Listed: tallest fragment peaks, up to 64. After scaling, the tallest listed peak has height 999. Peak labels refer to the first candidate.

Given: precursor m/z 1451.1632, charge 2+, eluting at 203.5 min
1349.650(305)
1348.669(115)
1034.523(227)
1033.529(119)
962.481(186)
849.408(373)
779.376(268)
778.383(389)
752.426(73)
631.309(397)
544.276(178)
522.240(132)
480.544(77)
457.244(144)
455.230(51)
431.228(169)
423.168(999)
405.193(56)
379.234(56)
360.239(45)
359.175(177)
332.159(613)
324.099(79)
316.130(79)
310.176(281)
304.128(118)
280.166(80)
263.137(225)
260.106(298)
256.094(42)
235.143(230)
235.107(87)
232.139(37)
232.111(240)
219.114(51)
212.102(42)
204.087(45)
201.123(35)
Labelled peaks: {"310.176": "y_2+", "457.244": "y_3+", "544.276": "y_4+", "631.309": "y_5+", "778.383": "y_6+", "849.408": "y_7+", "962.481": "y_8+", "1033.529": "y_9+", "1348.669": "y_11+", "263.137": "b_2+", "423.168": "b_3+", "522.240": "b_4+", "235.143": "a_2+", "201.123": "int. SI", "219.114": "int. AF", "232.111": "int. C(+57.02)V-CO", "235.107": "int. FS", "260.106": "int. C(+57.02)V", "316.130": "int. WE", "324.099": "int. YC(+57.02)", "359.175": "int. C(+57.02)VV"}
Best hit: VYC(+57.02)VVGDGESTEGSIWEALAFSSFYK
Confidence: 90%
PTMs: carbamidomethylation on C3 | Chemical formula: C132H189N29O43S | Error: -3.3 ppm | Explained intensity: 68% | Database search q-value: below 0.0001 | Organism: Schistosoma mansoni | Neutral mass: 2900.312 Da | Order taken from the database: V1-Y2, V5-I15, W16-E17, Y25-K26

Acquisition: Sample origin: Schistosoma mansoni. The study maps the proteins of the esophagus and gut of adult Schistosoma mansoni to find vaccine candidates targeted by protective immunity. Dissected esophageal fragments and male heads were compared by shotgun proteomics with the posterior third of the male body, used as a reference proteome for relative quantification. Experimental condition: material: male head; time: adult, 45 days after mouse infection; sex: male. Digestion protease: trypsin.